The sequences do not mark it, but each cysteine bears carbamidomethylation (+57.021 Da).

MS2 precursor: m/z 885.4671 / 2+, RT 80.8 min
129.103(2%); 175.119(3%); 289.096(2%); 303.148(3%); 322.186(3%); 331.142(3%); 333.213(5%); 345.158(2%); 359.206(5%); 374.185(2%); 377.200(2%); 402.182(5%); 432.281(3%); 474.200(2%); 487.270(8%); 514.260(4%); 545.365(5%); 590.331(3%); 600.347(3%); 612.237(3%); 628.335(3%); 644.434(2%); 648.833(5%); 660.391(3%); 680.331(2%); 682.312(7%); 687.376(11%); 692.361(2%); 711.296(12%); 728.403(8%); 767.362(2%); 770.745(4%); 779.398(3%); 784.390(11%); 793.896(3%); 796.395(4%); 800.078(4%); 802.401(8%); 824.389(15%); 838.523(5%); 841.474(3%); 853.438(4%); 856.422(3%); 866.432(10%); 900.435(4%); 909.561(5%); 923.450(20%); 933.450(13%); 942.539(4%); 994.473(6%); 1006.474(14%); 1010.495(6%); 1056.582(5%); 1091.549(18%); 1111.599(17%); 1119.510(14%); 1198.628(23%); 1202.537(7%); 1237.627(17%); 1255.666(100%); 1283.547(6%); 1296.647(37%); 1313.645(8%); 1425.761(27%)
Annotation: 333.213 = y3; 432.281 = y4; 545.365 = y5; 644.434 = y6; 838.523 = y8; 909.561 = y9; 1111.599 = y11; 1198.628 = y12; 1255.666 = y13; 628.335 = y13++; 1425.761 = y15; 345.158 = b3; 402.182 = b4; 129.103 = y1-H2O; 784.390 = y16-H2O++; 374.185 = a4; 289.096 = int. ACG; 331.142 = int. CGI
Potential peptides:
1) IACGIGSSDAGHVLVSVK | firm, 99%
Formula: C75H128N22O25S; Theoretical neutral mass: 1768.9142 Da; Error: +3.1 ppm; Intensity explained: 40%; Backbone bonds with an ion: 11 of 17; Protein match: M16 family peptidase, putative (BN1205_031390, B9QNA3); Residues: 1067-1084; Species: Toxoplasma gondii; Observed mass: 1768.920 Da; Residues whose order the peaks leave open: I1-C3, S8-D9, G11-H12, S16-K18

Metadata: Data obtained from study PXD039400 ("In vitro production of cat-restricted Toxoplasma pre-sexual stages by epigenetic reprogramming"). Species in the dataset: Homo sapiens and Toxoplasma gondii RH. Sample conditions: strain: RH AP2XII-1 mAID / AP2XI-2 mAID; material: infected human foreskin fibroblast cells; genotype: AP2XII-1 and AP2XI-2 conditional double knockdown (auxin-inducible degron); treatment: indole-3-acetic acid (AP2 depletion); time: 48 h; medium: DMEM with 10% fetal bovine serum. Proteolytic enzyme: trypsin. The spectra were recorded on Q Exactive HF.